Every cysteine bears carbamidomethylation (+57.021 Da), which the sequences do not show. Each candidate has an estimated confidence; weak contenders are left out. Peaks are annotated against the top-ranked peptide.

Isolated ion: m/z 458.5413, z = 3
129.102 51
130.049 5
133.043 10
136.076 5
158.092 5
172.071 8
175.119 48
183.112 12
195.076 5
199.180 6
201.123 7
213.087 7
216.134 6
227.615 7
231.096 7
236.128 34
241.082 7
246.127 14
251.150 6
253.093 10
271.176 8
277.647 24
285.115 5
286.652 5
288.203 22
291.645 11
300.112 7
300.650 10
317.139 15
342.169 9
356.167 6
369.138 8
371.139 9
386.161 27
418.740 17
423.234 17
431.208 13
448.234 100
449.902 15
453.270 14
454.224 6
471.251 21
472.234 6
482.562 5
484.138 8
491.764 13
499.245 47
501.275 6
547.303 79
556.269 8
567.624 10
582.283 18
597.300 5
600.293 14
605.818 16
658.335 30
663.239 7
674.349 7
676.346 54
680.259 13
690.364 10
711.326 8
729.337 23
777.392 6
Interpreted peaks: 175.119 is y1 +R, 288.203 is y2 +L, 448.234 is y3 +C, 547.303 is y4 +V, 676.346 is y5 +E, 777.392 is y6 +T, 317.139 is b2 +CR, 484.138 is b3 +S[+79.9663], 158.092 is y1-NH3, 271.176 is y2-NH3, 431.208 is y3-NH3, 658.335 is y5-H2O, 300.112 is b2-NH3, 386.161 is b3-H3PO4, 499.245 is b4-H3PO4, 600.293 is b5-H3PO4, 680.259 is b5-H2O, 300.650 is b5-H3PO4++, 729.337 is b6-H3PO4, 133.043 is a1, 213.087 is internal TE-H2O, 231.096 is internal TE
Candidates, best first:
1. CRS[+79.9663]LTEVCLR, probability 99%
Mass error: +2.0 ppm
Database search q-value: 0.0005
Protein's organism: Mus musculus
Residues the ladder does not order: C1-R2

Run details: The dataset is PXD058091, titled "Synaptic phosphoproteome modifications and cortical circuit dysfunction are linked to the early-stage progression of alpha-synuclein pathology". This sample is of Mus musculus origin. Conditions of this sample: strain: C57; material: sensorimotor cortex homogenate; treatment: monomeric alpha-synuclein (control); time: 3 months post-injection; extract: phosphopeptide enrichment (PolyMAC). Proteolysis: trypsin. Tandem mass spectra were obtained on Orbitrap Fusion Lumos by means of HCD fragmentation.